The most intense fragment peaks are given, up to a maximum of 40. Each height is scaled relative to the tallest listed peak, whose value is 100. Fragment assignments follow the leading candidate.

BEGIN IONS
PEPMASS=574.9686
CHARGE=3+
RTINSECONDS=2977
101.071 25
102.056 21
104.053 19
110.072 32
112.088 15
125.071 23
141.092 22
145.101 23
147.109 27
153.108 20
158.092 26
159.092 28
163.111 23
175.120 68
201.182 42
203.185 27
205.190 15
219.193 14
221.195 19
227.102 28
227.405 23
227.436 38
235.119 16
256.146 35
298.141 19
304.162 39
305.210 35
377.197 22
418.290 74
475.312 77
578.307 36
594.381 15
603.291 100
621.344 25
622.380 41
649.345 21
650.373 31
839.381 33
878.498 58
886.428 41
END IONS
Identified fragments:
ion	m/z
y5	603.29
b2	475.31
b1	418.29
y1	175.12
y7	886.43
b3	622.38
cleaved tag	305.21
W immonium	159.09
y1-NH3	158.09
Q immonium	101.07
y3	377.20
E immonium	102.06
M immonium	104.05
int PEA	298.14
R-NH3 immonium	112.09
a3	594.38
Leading candidate: [+304.2054]-LGFSQPWPEAMR, probability 99%
Modified residues: an iTRAQ 8-plex tag on the N-terminus | Elemental formula: C72[13C]7H119N20[15N]O20S | Calculated mass: 1721.8866 Da | Precursor error: -1.5 ppm | Backbone bonds with an ion: 7 of 11

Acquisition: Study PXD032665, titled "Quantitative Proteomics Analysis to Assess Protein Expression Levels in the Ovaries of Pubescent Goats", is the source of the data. This sample is of Capra hircus origin. Sample conditions: strain: Anhui white goat; material: ovary; itraq mix: prepubertal and pubertal ovaries. Proteins were subjected to digestion with trypsin. Note that the instrument was Q Exactive HF.